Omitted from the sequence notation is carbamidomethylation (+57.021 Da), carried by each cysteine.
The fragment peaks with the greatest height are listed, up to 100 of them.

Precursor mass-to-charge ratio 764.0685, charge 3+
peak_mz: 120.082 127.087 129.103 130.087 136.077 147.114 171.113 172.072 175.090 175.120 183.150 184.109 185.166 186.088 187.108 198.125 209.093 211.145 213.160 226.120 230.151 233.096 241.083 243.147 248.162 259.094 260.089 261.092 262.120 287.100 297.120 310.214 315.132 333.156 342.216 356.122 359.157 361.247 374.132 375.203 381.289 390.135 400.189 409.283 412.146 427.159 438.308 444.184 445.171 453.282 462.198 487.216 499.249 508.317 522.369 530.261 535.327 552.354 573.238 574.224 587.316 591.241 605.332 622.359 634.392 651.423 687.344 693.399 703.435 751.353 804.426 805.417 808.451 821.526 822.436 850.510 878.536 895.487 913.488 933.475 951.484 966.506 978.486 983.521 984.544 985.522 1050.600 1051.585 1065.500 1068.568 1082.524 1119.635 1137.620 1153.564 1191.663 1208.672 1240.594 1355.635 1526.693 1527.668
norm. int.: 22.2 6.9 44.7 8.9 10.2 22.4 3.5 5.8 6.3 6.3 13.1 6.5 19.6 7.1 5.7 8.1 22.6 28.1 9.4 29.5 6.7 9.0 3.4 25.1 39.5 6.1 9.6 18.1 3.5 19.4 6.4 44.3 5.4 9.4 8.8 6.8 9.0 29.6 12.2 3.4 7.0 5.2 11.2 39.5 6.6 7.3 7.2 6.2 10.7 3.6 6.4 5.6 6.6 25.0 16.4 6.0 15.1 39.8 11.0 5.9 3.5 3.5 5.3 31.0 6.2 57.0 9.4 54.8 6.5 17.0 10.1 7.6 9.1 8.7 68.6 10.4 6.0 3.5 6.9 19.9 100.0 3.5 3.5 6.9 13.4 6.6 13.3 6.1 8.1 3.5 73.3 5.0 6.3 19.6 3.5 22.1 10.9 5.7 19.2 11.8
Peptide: NKPLVVIGGGDSAMEEANFLTK
Confidence: high, 99%
Calculated monoisotopic mass: 2289.1675 Da; Share of listed intensity explained: 77%; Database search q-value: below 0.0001; Observed mass: 2289.184 Da; Residues the ladder does not order: N1-K2, P3-L4
Peak annotations: y8 at 951.484, y9 at 1082.524, y7 at 822.436, b6 at 651.423, y6 at 693.399, y1-H2O at 129.103, PLV internal at 310.214, b5 at 552.354, y2 at 248.162, PLVV internal at 409.283, y5 at 622.359, y3 at 361.247, b2-NH3 at 226.120, PL internal at 211.145, b2 at 243.147, y4 at 508.317, y1 at 147.114, F immonium at 120.082, b13 at 1208.672, y8-H2O at 933.475, LV-CO internal at 185.166, y10 at 1153.564, GGGD internal at 287.100, y15 at 1526.693, ME internal at 261.092, PLVVI internal at 522.369, b5-NH3 at 535.327, b11 at 1050.600, PL-CO internal at 183.150, y11 at 1240.594, y7-H2O at 804.426, GDS internal at 260.089, ANF internal at 333.156, LV internal at 213.160, ME-CO internal at 233.096, y1-NH3 at 130.087, b8 at 821.526, y9-NH3 at 1065.500, y7-NH3 at 805.417, KPLV internal at 438.308, AN internal at 186.088, y2-H2O at 230.151, EANF internal at 462.198, EAN-H2O internal at 297.120, b6-NH3 at 634.392, EE internal at 259.094, GGG internal at 172.072, y12 at 1355.635, EAN internal at 315.132, y5-NH3 at 605.332, MEE internal at 390.135, b4 at 453.282, IG internal at 171.113, NF internal at 262.120, EE-H2O internal at 241.083, NFL internal at 375.203

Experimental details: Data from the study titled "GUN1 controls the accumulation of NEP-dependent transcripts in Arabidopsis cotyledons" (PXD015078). Sampled organism(s): Arabidopsis thaliana. Experimental condition: strain: Col-0; genotype: wild type; material: seedlings (cotyledons); treatment: lincomycin; time: 6 days after sowing; extract: soluble protein fraction. Protease used: trypsin. Data acquired on Q Exactive.